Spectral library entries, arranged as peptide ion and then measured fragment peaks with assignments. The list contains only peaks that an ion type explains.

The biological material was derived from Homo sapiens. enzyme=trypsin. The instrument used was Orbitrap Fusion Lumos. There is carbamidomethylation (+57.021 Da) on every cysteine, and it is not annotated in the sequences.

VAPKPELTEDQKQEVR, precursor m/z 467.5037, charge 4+
1245.631,12 (y10);
1132.564,23 (y9);
1031.509,13 (y8);
902.467,18 (y7);
800.420,7 (y13++);
787.441,11 (y6);
736.374,100 (y12++);
727.866,12 (y12-NH3++);
727.365,11 (y12-H2O++);
687.849,10 (y11++);
685.302,9 (internal PELTED);
659.384,11 (y5);
623.328,22 (y10++);
589.982,7 (y15+++);
566.786,12 (y9++);
531.289,27 (y4);
491.252,11 (y12+++);
441.233,7 (internal PELT);
403.229,12 (y3);
385.716,20 (y6-NH3++);
385.220,13 (y3-H2O);
340.188,16 (internal PEL);
274.188,24 (y2);
257.139,6 (y4-H2O++);
227.103,31 (internal PE);
226.155,38 (internal PK);
199.108,16 (internal PE-CO);
175.119,26 (y1);
171.113,32 (b2);
143.118,63 (a2);
101.071,7 (imm Q)
Estimated probability: 99%